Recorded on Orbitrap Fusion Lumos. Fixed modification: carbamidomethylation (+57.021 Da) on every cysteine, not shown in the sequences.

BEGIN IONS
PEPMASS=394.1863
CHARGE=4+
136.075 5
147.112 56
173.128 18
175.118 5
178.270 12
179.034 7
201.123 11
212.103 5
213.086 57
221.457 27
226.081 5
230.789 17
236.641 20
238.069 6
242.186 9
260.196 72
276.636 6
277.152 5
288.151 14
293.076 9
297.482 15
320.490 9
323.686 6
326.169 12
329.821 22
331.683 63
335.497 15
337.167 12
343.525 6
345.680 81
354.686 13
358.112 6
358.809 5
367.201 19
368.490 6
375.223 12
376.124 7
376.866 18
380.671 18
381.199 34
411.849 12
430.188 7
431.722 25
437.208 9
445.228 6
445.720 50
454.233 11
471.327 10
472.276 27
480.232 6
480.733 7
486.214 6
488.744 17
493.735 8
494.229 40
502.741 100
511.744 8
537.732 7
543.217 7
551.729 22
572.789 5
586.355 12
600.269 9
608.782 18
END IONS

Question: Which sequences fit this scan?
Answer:
1. RNS[Phospho]RGHAENPDIK (0.99)

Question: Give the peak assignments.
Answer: y(1)+ at 147.112; internal NP at 212.103; internal PD at 213.086; y(4)++ at 236.641; y(2)-H2O+ at 242.186; y(2)+ at 260.196; b(5)-H3PO4++ at 277.152; internal PDI at 326.169; b(6)-H3PO4++ at 345.680; y(3)+ at 375.223; b(7)-H3PO4++ at 381.199; b(7)++ at 430.188; b(8)-H3PO4++ at 445.720; y(4)+ at 472.276; b(9)-H3PO4++ at 502.741; b(9)-NH3++ at 543.217; b(9)++ at 551.729; b(11)-H3PO4++ at 608.782

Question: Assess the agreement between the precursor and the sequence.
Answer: Theory gives m/z 394.1862; the error is then +0.2 ppm.

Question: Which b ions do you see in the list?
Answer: b7 and b9.

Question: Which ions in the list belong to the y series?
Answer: y1, y2, y3 and y4.